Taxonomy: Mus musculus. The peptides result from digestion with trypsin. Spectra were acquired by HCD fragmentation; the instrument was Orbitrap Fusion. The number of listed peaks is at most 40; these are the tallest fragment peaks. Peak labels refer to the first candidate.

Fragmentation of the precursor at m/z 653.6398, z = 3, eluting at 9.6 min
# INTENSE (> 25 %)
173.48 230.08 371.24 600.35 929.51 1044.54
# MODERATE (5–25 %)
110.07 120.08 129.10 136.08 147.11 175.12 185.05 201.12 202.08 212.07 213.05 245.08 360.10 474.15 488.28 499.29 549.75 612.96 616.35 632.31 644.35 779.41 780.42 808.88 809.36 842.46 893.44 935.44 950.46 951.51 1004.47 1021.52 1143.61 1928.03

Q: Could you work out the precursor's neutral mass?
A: It comes to 1957.898 Da, via (m/z − 1.00728) × 3.

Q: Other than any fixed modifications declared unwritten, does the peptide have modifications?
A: Yes. The peptide carries the following: a diglycine remnant of ubiquitin on K11.

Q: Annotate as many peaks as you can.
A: 175.12: y1, 371.24: y3, 499.29: y4, 600.35: y5, 929.51: y7, 1044.54: y8, 1143.61: y9, 808.88: y13²⁺, 230.08: b2, 212.07: b2-H2O, 213.05: b2-NH3, 202.08: a2, 245.08: int. DE, 360.10: int. DDE, 474.15: int. NDDE

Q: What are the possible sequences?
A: DNLNDDEVDSK[+114.0429]TQPVR, probability 0.99

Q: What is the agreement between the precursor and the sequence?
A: We calculate m/z 653.6399, so the error is -0.1 ppm.

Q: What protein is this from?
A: Tyrosine-protein kinase Lyn (Lyn, P25911), residues 10 to 25.

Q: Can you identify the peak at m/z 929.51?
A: The ion observed at m/z 929.51 is y7. It represents the last 7 residues (SKTQPVR), charge 1+.

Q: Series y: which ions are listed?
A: y1, y3, y4, y5, y7, y8, y9 and y13.